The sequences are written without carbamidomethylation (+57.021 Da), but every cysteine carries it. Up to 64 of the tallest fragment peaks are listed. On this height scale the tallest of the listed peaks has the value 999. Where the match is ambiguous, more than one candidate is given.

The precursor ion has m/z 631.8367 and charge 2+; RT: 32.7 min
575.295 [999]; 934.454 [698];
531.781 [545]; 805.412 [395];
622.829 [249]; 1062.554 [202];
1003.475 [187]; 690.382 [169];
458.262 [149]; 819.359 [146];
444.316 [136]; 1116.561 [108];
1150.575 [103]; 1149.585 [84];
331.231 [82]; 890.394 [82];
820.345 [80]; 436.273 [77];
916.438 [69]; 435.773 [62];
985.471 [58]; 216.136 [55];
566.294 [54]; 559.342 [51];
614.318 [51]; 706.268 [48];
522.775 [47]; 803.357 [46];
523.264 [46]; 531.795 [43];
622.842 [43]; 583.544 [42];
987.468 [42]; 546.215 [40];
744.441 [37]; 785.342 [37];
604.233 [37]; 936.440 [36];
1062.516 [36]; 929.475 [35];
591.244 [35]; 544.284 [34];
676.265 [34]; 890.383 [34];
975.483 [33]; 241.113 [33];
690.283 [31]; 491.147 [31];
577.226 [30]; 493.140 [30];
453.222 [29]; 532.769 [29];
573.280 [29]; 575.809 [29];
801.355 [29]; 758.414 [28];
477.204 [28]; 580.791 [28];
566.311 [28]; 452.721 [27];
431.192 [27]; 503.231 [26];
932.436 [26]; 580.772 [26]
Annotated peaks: 331.231 (y3 +AIK) | 444.316 (y4 +L) | 559.342 (y5 +D) | 690.382 (y6 +M) | 805.412 (y7 +D) | 934.454 (y8 +E) | 1062.554 (y9 +K) | 531.781 (y9++) | 1149.585 (y10 +S) | 575.295 (y10++) | 458.262 (b4) | 573.280 (b5 +D) | 819.359 (b7 +MD) | 932.436 (b8 +L) | 1003.475 (b9 +A) | 1116.561 (b10 +I) | 916.438 (y8-H2O) | 522.775 (y9-H2O++) | 523.264 (y9-NH3++) | 566.294 (y10-H2O++) | 801.355 (b7-H2O) | 985.471 (b9-H2O) | 975.483 (a9) | 622.829 (precursor-H2O++) | 491.147 (int EDMD)
Suggested sequence: ISKEDMDLAIK
Confidence in the match: almost certain
Mods: none; Chemical formula: C54H95N13O19S; Share of listed intensity explained: 74%; Backbone bonds with an ion: 10 of 10; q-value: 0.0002; Taxon: Candidatus Lokiarchaeum; Measured neutral mass: 1261.659 Da

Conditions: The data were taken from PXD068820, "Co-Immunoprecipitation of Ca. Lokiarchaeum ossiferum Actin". Taxonomy: Candidatus Lokiarchaeum ossiferum. Recorded for this sample: material: formaldehyde-crosslinked cell lysate; treatment: anti-Lokiactin antibody pull-down; extract: immunoprecipitation, on-bead digest. The digestion used trypsin. Acquired on timsTOF HT.